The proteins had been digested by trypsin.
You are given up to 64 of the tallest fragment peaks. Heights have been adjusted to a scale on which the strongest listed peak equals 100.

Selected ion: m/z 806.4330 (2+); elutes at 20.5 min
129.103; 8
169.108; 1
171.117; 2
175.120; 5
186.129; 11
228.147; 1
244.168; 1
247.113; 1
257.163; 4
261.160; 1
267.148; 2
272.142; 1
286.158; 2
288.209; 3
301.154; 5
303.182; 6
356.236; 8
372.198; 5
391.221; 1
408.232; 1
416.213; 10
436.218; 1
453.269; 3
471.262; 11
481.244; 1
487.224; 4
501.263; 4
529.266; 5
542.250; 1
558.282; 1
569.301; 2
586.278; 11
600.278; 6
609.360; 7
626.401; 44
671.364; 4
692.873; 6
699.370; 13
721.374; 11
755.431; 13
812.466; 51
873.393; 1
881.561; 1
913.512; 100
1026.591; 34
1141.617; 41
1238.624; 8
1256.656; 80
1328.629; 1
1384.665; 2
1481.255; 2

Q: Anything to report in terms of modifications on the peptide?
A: None to report.

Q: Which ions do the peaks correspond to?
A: 175.120 -> y1, 303.182 -> y2, 626.401 -> y5, 755.431 -> y6, 812.466 -> y7, 913.512 -> y8, 1026.591 -> y9, 1141.617 -> y10, 1256.656 -> y11, 692.873 -> y12++, 721.374 -> y13++, 171.117 -> b2, 356.236 -> b4, 471.262 -> b5, 586.278 -> b6, 699.370 -> b7, 542.250 -> b11++, 286.158 -> y2-NH3, 609.360 -> y5-NH3, 1238.624 -> y11-H2O, 558.282 -> a6, 257.163 -> int AGK, 301.154 -> int GKD, 453.269 -> int EPLI

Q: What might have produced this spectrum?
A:
* VAGKDDITGEPLIQR (confidence 0.99)

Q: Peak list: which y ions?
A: y1, y2, y5, y6, y7, y8, y9, y10, y11, y12 and y13.

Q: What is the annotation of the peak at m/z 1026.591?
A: m/z 1026.591 corresponds to y9, i.e. the last 9 residues (ITGEPLIQR), charge 1+.

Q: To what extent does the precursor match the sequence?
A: Theoretical m/z 806.4387; mass error -7.0 ppm.

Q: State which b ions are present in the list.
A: b2, b4, b5, b6, b7 and b11.